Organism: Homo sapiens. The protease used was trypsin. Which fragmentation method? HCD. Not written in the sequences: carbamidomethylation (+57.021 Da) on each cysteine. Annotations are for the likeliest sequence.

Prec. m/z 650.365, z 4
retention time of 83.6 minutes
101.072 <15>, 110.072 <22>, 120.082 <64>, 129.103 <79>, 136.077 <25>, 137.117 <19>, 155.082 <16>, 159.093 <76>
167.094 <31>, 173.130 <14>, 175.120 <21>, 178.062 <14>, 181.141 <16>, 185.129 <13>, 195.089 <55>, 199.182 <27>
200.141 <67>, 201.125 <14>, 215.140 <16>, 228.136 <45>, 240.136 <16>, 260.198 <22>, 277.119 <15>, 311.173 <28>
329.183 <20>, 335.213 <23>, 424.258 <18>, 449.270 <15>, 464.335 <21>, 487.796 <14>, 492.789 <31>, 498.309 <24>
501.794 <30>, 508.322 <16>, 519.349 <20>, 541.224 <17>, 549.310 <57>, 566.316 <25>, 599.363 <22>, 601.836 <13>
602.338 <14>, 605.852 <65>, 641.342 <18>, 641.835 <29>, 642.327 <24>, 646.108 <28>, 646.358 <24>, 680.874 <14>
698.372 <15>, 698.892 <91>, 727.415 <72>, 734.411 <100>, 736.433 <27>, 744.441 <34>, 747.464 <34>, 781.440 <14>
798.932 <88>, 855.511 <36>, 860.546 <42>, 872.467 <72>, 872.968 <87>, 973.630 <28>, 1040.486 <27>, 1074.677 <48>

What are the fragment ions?
y1: 175.12
y6^2: 335.21
y8^2: 449.27
y10^2: 549.31
y11^2: 605.85
y12^2: 698.89
y13^2: 734.41
y14^2: 798.93
y15^2: 872.47
b4: 498.31
b6: 727.42
b7: 855.51
b8^2: 501.79
b9^2: 566.32
b10^2: 601.84
y7-NH3: 781.44
b8-H2O^2: 492.79
precursor-NH3^4: 646.11
internal LA: 185.13
internal FE: 277.12
Q immonium: 101.07
F immonium: 120.08
W immonium: 159.09
b10^2 M+1: 602.34
precursor-NH3^4 M+1: 646.36
y15^2 M+1: 872.97

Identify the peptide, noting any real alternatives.
#1 LRVETQKFEAWLAEVEGRLPAR | very high